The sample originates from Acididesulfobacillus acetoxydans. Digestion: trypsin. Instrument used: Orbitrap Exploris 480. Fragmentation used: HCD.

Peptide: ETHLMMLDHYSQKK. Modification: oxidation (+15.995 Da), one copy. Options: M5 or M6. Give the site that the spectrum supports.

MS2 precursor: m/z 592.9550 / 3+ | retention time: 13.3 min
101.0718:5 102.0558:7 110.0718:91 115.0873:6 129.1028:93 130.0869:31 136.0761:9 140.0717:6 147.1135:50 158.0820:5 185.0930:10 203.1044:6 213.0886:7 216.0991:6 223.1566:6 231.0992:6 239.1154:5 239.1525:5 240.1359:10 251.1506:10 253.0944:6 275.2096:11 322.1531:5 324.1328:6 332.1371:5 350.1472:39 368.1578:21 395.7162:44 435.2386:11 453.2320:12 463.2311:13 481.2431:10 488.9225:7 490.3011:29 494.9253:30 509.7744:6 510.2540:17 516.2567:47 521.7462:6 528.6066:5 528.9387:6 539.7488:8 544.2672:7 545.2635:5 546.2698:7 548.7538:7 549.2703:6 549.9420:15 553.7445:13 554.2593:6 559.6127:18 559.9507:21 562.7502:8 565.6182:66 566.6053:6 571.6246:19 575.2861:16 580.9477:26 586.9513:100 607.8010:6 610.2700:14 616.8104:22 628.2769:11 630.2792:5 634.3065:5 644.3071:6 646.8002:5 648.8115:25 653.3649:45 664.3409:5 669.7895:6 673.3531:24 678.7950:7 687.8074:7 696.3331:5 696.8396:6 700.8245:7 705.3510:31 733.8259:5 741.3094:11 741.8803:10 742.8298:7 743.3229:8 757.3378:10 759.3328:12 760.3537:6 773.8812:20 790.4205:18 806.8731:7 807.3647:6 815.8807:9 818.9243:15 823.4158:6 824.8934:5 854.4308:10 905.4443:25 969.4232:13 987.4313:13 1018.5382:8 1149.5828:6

ETHLM[+15.9949]MLDHYSQKK, with M5 as the site. y9++ at 575.2861, b5 at 628.2769 and y9 at 1149.5828 can be explained by M5 but not by M6.

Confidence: secure, 99%
What each peak is: 101.07 immonium Q, 102.06 a1, 110.07 immonium H, 129.10 y1-H2O, 130.09 y1-NH3, 136.08 immonium Y, 147.11 y1, 203.10 a2, 213.09 b2-H2O, 216.10 internal SQ, 223.16 internal HL-CO, 231.10 b2, 239.12 internal TH, 251.15 internal HL, 253.09 internal DH, 275.21 y2, 350.15 b3-H2O, 368.16 b3, 395.72 y6++, 453.23 y7++, 463.23 b4-H2O, 481.24 b4, 490.30 y4, 509.77 y8++, 516.26 y12+++, 549.94 y13+++, 553.74 b9-H2O++, 562.75 b9++, 571.62 prec-CH4SO+++, 575.29 y9++, 586.95 prec-H2O+++, 610.27 b5-H2O, 616.81 y10-CH4SO++, 628.28 b5, 648.81 y10++, 653.36 y5, 673.35 y11-CH4SO++, 678.80 b11-H2O++, 696.84 y11-NH3++, 705.35 y11++, 741.31 b6-H2O, 741.88 y12-CH4SO++, 742.83 b12-H2O++, 743.32 b12-NH3++, 773.88 y12++, 790.42 y6, 806.87 b13-H2O++, 807.36 b13-NH3++, 815.88 b13++, 905.44 y7, 969.42 b8-H2O, 987.43 b8, 1018.54 y8, 1149.58 y9